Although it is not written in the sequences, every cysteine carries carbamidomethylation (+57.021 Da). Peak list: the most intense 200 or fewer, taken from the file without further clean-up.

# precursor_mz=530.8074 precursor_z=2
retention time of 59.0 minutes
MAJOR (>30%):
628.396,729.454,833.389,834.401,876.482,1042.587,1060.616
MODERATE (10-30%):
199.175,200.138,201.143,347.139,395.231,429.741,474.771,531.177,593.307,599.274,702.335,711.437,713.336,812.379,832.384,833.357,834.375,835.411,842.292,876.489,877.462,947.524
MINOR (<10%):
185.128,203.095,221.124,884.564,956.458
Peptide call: LAM[+15.9949]TPSLALK
How sure: fairly confident, 90%
Theoretical neutral mass: 1059.5998 Da; Mass error: +0.4 ppm; Explained intensity: 27%; Precursor neutral mass: 1059.600 Da; Residues the ladder does not order: P5-K10
Ions assigned: 729.454 y7, 628.396 y6, 947.524 y9, 429.741 y8-H2O(2+), 876.489 y8, 711.437 y7-H2O, 185.128 b2

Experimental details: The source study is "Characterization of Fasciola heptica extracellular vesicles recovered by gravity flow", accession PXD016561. Origin (species): Fasciola hepatica. Sample details: material: extracellular vesicles from excretory-secretory products; time: adult stage, 5 h culture; extract: gravity flow dialysis isolation. The digest was prepared with trypsin.